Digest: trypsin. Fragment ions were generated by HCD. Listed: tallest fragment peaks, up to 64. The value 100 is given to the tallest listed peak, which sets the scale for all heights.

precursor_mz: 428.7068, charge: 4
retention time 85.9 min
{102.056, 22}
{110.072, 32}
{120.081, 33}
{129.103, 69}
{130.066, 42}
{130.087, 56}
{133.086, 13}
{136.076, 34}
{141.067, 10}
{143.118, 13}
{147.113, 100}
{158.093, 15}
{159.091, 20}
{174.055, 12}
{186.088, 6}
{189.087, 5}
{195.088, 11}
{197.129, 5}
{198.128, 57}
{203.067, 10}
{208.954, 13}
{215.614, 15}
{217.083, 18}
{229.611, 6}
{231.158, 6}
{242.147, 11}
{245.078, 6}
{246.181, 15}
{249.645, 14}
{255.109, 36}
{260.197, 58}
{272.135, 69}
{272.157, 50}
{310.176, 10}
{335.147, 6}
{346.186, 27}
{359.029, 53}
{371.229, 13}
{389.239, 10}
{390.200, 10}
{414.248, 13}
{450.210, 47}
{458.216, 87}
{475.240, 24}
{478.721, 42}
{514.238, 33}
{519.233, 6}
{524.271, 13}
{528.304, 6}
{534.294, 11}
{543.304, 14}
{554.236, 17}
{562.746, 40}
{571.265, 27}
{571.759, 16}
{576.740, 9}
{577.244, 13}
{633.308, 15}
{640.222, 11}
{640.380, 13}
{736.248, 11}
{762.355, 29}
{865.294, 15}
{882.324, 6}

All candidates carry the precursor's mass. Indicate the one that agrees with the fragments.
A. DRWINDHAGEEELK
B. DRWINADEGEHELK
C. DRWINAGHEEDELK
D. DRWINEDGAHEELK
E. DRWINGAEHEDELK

Candidate C, DRWINAGHEEDELK. Matched b and y fragment ions: 8 for A, 9 for B, 12 for C, 8 for D and 10 for E.

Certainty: 99%
What each peak is: 102.056 is imm E | 110.072 is imm H | 129.103 is y1-H2O | 130.087 is y1-NH3 | 147.113 is y1 | 158.093 is NA-CO internal | 159.091 is imm W | 186.088 is NA internal | 195.088 is GH internal | 217.083 is ED-CO internal | 229.611 is b3 2+ | 245.078 is ED internal | 255.109 is b2-NH3 | 260.197 is y2 | 272.135 is b2 | 371.229 is y3-H2O | 389.239 is y3 | 450.210 is y7 2+ | 458.216 is b3 | 478.721 is y8 2+ | 514.238 is y9 2+ | 562.746 is y10-NH3 2+ | 571.265 is y10 2+ | 633.308 is y5 | 762.355 is y6